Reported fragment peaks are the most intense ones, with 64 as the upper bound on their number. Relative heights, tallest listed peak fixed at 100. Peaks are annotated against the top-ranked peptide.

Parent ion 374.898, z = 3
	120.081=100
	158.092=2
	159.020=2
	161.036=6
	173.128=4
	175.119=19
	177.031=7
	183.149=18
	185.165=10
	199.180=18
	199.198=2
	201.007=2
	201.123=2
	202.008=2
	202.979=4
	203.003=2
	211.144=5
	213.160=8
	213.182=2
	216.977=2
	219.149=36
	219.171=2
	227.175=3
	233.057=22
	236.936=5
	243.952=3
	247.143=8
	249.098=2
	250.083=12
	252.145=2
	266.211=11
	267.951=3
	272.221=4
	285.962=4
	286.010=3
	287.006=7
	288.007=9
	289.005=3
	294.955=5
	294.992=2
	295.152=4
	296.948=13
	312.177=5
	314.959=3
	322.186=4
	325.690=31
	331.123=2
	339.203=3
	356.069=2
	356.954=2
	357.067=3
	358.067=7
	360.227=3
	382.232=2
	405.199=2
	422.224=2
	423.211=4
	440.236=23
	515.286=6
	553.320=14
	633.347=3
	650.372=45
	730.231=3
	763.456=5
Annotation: {"175.119": "y1 +R", "312.177": "y2 +H", "440.236": "y3 +Q", "553.320": "y4 +I", "650.372": "y5 +P", "325.690": "y5(2+)", "763.456": "y6 +L", "382.232": "y6(2+)", "247.143": "b2 +FV", "360.227": "b3 +I", "158.092": "y1-17", "295.152": "y2-17", "422.224": "y3-18", "423.211": "y3-17", "633.347": "y5-17", "219.149": "a2", "183.149": "LP-28 internal", "185.165": "VI-28 internal", "199.180": "IL-28 internal", "211.144": "LP internal", "213.160": "VI internal", "227.175": "IL internal", "339.203": "PIQ internal", "120.081": "imm F"}
Suggested sequence: FVILPIQHR
Certainty: 0.99
Other possibilities: none
Mods: none
Molecular formula: C54H87N15O11
Calculated monoisotopic mass: 1121.6709 Da
Matched intensity: 67%
Cleavages seen: 7 of 8
Protein match: Ribonucleotide reductase M2 B (PTSG_03851, F2U5K3)
Measured neutral mass: 1121.672 Da

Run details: Protease: trypsin.